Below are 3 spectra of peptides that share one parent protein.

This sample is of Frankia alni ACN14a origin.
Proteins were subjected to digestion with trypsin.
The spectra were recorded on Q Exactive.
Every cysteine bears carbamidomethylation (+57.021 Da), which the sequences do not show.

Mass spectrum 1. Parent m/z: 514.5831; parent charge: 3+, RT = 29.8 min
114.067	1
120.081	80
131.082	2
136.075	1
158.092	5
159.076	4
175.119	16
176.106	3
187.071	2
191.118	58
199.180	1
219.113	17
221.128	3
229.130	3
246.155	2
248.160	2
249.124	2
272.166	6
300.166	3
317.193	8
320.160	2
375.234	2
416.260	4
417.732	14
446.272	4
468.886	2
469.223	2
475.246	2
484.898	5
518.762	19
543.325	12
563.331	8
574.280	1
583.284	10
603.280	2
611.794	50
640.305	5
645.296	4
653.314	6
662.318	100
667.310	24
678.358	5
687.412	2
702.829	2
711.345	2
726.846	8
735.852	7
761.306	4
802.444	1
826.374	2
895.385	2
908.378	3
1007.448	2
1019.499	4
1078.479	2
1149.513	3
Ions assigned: 175.119: y1 +R, 246.155: y2 +A, 317.193: y3 +A, 416.260: y4 +V, 563.331: y5 +F, 678.358: y6 +D, 417.732: y7 2+ +R, 475.246: y8 2+ +D, 518.762: y9 2+ +S, 583.284: y10 2+ +E, 611.794: y11 2+ +G, 662.318: y12 2+ +T, 735.852: y13 2+ +F, 219.113: b2 +AF, 320.160: b3 +T, 158.092: y1-NH3, 229.130: y2-NH3, 300.166: y3-NH3, 1019.499: y9-NH3, 574.280: y10-H2O 2+, 603.280: y11-NH3 2+, 653.314: y12-H2O 2+, 726.846: y13-H2O 2+, 191.118: a2, 131.082: TG-CO internal, 159.076: TG internal, 187.071: GE internal, 221.128: FT-CO internal, 249.124: FT internal, 120.081: Imm-F
Match: AFTGESDRDFVAAR 99%
Looks chimeric with: DGDRPGLDSSPASLR/3 at m/z 514.92, with 375.234: y3, 446.272: y4, 543.325: y5, 711.345: b7, 826.374: b8

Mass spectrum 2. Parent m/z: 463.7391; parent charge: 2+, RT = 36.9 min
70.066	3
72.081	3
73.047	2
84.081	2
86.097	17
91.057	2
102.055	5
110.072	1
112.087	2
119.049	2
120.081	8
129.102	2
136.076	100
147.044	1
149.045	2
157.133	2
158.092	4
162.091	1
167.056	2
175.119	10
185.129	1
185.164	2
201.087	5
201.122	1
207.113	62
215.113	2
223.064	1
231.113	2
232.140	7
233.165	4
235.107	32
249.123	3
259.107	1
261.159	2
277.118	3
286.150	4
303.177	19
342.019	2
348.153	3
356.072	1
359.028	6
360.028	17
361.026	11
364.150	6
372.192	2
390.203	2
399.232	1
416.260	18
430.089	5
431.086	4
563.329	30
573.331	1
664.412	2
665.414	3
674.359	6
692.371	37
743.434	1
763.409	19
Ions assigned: 175.119: y1 +R, 232.140: y2 +G, 303.177: y3 +A, 416.260: y4 +L, 563.329: y5 +F, 692.371: y6 +E, 763.409: y7 +A, 235.107: b2 +YA, 364.150: b3 +E, 158.092: y1-NH3, 215.113: y2-NH3, 286.150: y3-NH3, 399.232: y4-NH3, 674.359: y6-H2O, 207.113: a2, 157.133: LA-CO internal, 185.129: LA internal, 201.087: AE internal, 233.165: FL-CO internal, 249.123: EF-CO internal, 259.107: EF-H2O internal, 261.159: FL internal, 277.118: EF internal, 348.153: AEF internal, 372.192: EFL-H2O internal, 390.203: EFL internal, 86.097: Imm-L/I, 102.055: Imm-E, 112.087: Imm-R-NH3, 120.081: Imm-F, 136.076: Imm-Y
Match: YAEFLAGR 99%

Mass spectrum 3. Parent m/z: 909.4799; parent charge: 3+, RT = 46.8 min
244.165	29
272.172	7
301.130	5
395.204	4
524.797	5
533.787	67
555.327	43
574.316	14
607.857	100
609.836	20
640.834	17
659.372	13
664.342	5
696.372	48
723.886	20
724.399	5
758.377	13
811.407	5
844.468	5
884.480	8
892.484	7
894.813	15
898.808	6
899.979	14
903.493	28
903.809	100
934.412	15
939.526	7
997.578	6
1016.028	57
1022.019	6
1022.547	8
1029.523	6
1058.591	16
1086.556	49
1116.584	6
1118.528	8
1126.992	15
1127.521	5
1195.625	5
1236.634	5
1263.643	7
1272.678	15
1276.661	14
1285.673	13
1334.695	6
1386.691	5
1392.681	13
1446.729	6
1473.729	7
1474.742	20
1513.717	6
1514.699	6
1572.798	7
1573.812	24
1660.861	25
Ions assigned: 395.204: y3 +GYR, 696.372: y6 +TVT, 811.407: y7 +D, 533.787: y9 2+ +RV, 640.834: y11 2+ +VD, 1086.556: y20 2+, 1285.673: y24 2+, 555.327: b5, 939.526: b9, 574.316: b11 2+ +HA, 609.836: b12 2+ +A, 659.372: b13 2+ +V, 723.886: b14 2+ +E, 1660.861: b16 +VD, 1016.028: b19 2+ +RVD, 1276.661: b24 2+, 1263.643: y11-NH3, 1392.681: y12-NH3, 1058.591: b10-H2O, 899.979: b17-H2O 2+, 903.809: precursor-NH3 3+
Match: RVLADEALAHAAVEVDRVDTVTGYR 99%

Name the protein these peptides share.
Methyltransferase (FRAAL5015, Q0RFT6).

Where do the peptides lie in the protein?
AFTGESDRDFVAAR (3-16), RVLADEALAHAAVEVDRVDTVTGYR (22-46), YAEFLAGR (88-95).

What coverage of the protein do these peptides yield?
Residues covered: 47; residues in the protein: 281; coverage: 17%.